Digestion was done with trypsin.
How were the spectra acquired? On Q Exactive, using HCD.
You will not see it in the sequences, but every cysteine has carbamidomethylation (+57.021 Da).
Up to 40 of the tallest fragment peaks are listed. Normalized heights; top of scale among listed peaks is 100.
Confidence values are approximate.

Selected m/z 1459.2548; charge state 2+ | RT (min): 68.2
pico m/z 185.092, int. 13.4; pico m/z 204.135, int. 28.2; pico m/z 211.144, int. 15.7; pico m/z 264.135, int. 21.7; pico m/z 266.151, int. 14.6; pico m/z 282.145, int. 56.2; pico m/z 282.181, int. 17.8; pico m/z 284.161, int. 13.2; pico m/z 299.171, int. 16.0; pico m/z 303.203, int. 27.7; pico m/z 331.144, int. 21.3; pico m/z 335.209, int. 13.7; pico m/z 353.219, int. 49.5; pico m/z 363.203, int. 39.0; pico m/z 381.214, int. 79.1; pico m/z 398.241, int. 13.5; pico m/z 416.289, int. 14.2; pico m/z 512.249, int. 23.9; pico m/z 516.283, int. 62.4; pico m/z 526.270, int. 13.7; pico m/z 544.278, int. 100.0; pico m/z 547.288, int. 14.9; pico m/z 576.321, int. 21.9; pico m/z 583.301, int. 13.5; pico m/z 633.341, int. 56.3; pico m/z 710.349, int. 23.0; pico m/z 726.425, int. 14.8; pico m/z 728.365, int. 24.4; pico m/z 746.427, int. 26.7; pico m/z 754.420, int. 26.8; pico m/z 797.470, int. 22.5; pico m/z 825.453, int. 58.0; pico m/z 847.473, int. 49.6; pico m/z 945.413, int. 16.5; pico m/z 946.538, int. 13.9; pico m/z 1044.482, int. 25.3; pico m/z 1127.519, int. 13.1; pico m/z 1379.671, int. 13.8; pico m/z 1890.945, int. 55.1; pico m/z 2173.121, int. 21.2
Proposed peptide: not identified
Neutral mass: 2916.495 Da